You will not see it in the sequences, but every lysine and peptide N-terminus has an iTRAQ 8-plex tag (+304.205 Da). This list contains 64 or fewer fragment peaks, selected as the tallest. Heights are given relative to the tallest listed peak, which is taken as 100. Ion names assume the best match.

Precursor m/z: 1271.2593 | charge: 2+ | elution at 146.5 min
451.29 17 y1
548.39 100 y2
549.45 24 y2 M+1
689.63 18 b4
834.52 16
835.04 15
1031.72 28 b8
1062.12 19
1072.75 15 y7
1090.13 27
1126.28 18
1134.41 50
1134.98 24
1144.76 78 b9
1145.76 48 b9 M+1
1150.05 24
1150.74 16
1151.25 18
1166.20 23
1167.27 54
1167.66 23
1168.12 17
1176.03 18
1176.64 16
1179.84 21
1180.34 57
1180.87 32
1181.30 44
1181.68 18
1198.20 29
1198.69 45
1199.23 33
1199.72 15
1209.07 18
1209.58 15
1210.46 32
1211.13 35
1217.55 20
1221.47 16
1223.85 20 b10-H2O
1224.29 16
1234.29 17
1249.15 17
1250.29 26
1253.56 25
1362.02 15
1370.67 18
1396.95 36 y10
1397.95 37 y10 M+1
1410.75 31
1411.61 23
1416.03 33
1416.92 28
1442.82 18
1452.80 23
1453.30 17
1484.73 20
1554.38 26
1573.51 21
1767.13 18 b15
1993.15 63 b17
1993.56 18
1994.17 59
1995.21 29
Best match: VTIAQ[+0.9840]GGVLPNIQAVLLPK at M+1 [uncertain]

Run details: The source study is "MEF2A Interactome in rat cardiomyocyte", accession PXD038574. The sample material stems from Rattus norvegicus. The sample: strain: Sprague Dawley; material: primary neonatal cardiomyocytes; treatment: anti-Flag immunoprecipitation; medium: DMEM/F12 with 10% fetal bovine serum; mixed conditions: 3 Flag-MEF2A transfected and 3 non-transfected control IPs. Digest: trypsin. Acquisition details: instrument Orbitrap Fusion, fragmentation CID. Fragments were measured at unit resolution, so match them within 0.5 m/z.